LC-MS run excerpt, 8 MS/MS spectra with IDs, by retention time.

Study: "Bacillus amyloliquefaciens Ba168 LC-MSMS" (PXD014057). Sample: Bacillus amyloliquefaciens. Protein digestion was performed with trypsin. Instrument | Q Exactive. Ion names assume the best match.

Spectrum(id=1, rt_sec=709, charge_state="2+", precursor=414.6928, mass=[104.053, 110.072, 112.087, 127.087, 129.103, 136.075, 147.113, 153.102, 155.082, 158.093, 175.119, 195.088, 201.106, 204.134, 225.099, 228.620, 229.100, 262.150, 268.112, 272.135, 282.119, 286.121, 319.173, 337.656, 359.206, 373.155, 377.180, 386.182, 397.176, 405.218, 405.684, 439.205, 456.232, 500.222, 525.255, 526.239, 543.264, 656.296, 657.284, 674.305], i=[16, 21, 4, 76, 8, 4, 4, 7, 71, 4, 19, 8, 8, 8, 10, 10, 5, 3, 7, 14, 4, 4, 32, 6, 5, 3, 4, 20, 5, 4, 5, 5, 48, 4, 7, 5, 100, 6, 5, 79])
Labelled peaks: y(1) = 175.119, y(2) = 262.150, y(3) = 319.173, y(4) = 456.232, y(4)(2+) = 228.620, y(5) = 543.264, y(5)(2+) = 272.135, y(6) = 674.305, y(6)(2+) = 337.656, y(7)(2+) = 386.182, b(2) = 155.082, b(3) = 286.121, b(4) = 373.155, y(1)-NH3 = 158.093, y(4)-NH3 = 439.205, y(5)-H2O = 525.255, y(5)-NH3 = 526.239, y(6)-H2O = 656.296, y(6)-NH3 = 657.284, y(7)-H2O(2+) = 377.180, b(3)-H2O = 268.112, a(2) = 127.087, precursor-H2O(2+) = 405.684, internal HG = 195.088, internal PM-CO = 201.106, internal SH = 225.099, internal PM = 229.100, internal SHG = 282.119, immonium M = 104.053, immonium H = 110.072, immonium R-NH3 = 112.087
Sequences that fit:
1. GPMSHGSR - 99%
Calculated monoisotopic mass: 827.3708 Da
Precursor neutral mass: 827.371 Da

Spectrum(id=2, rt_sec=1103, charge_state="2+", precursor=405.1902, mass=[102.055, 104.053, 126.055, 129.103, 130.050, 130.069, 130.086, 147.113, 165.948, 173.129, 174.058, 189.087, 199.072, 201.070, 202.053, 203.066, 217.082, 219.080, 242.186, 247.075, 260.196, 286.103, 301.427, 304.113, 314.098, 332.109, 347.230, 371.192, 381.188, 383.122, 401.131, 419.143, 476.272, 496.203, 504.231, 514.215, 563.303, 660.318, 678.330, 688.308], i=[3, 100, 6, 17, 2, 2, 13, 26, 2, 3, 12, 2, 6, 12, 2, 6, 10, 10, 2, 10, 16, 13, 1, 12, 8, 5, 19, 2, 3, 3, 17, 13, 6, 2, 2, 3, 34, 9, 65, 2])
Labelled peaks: y(1) = 147.113, y(2) = 260.196, y(3) = 347.230, y(4) = 476.272, y(5) = 563.303, y(6) = 678.330, b(2) = 247.075, y(1)-H2O = 129.103, y(1)-NH3 = 130.086, y(2)-H2O = 242.186, y(6)-H2O = 660.318, a(2) = 219.080, internal SE-CO = 189.087, internal SE-H2O = 199.072, internal DS = 203.066, internal SE = 217.082, internal SES-H2O = 286.103, internal SES = 304.113, internal DSE-H2O = 314.098, internal DSE = 332.109, internal DSES = 419.143, immonium E = 102.055, immonium M = 104.053
Sequences that fit:
1. MDSESLK - 99%
Calculated monoisotopic mass: 808.3637 Da
Precursor neutral mass: 808.366 Da

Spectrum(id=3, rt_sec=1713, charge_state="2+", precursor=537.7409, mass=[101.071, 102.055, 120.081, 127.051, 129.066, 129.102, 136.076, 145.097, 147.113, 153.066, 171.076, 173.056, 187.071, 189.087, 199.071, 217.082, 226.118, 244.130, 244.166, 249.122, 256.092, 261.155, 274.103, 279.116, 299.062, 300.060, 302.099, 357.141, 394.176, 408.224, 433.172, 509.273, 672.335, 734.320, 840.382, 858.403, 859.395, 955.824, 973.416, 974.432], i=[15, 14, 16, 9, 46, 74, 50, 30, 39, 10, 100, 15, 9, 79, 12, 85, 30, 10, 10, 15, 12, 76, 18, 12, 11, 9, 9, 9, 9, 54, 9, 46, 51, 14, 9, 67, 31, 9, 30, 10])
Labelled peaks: y(1) = 147.113, y(2) = 261.155, y(3) = 408.224, y(4) = 509.273, y(5) = 672.335, y(7) = 858.403, b(2) = 217.082, b(3) = 274.103, y(1)-H2O = 129.102, y(2)-NH3 = 244.130, y(7)-H2O = 840.382, b(2)-H2O = 199.071, b(3)-H2O = 256.092, a(2) = 189.087, internal DG = 173.056, internal GE = 187.071, internal TF = 249.122, internal DGE = 302.099, immonium E = 102.055, immonium F = 120.081, immonium Y = 136.076
Sequences that fit:
1. TDGEYTFNK - 99%
Calculated monoisotopic mass: 1073.4666 Da
Precursor neutral mass: 1073.467 Da

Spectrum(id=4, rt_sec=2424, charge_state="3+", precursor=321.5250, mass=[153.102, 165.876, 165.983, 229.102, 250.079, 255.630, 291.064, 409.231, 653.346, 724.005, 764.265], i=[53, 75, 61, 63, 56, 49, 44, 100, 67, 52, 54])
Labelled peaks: y(3) = 409.231, y(5) = 653.346
Sequences that fit:
1. VIPMIPHR - 90%
Calculated monoisotopic mass: 961.5531 Da
Precursor neutral mass: 961.553 Da

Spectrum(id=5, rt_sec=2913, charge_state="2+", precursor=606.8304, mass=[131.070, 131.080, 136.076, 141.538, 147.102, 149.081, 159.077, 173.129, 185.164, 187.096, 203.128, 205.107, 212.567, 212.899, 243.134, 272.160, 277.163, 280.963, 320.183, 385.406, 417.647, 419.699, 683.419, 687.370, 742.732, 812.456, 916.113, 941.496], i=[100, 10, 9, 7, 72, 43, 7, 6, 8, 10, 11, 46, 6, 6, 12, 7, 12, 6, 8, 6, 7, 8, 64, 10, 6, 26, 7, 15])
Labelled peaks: y(6) = 683.419, y(7) = 812.456, y(8) = 941.496, b(2) = 159.077, b(3) = 272.160, a(2) = 131.080
Sequences that fit:
1. SALEEPLAINR - 90%
Calculated monoisotopic mass: 1211.6510 Da
Precursor neutral mass: 1211.646 Da

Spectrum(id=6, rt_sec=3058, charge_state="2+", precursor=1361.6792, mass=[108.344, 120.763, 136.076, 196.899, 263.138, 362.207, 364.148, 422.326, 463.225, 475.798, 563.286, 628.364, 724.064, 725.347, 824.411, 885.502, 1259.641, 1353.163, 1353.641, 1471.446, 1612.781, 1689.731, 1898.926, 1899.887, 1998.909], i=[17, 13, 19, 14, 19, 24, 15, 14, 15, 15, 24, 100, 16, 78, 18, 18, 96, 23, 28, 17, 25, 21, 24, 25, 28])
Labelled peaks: y(6) = 628.364, y(8) = 885.502, y(11) = 1259.641, y(17) = 1898.926, b(3) = 362.207, b(6) = 725.347, b(7) = 824.411, precursor-NH3(2+) = 1353.163, internal VY = 263.138, internal YAE = 364.148, immonium Y = 136.076
Sequences that fit:
1. VVYAEYVSEATNHPNYEKPIEAAK - 90%
Calculated monoisotopic mass: 2721.3286 Da
Precursor neutral mass: 2721.344 Da

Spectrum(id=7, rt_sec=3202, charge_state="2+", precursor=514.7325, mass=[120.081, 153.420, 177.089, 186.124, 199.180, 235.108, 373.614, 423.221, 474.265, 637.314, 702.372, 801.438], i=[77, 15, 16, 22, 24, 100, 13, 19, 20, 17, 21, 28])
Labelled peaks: y(3) = 423.221, y(5) = 637.314, a(2) = 235.108, immonium F = 120.081
Sequences that fit:
1. DFEDVFEK - 90%
Calculated monoisotopic mass: 1027.4498 Da
Precursor neutral mass: 1027.450 Da

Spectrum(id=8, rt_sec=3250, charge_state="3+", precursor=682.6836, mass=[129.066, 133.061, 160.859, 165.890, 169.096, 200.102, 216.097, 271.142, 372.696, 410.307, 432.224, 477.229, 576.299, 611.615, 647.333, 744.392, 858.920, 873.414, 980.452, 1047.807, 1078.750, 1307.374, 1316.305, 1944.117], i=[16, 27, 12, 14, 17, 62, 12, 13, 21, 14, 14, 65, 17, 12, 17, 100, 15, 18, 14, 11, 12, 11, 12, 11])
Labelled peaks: y(4) = 477.229, y(5) = 576.299, y(6) = 647.333, y(7) = 744.392, y(7)(2+) = 372.696, b(2) = 129.066, b(3) = 200.102, y(16)-NH3(2+) = 858.920, internal PA = 169.096, internal TN = 216.097
Sequences that fit:
1. GAALYVVEDAAIEPAVTNDK - 90%
Calculated monoisotopic mass: 2045.0317 Da
Precursor neutral mass: 2045.029 Da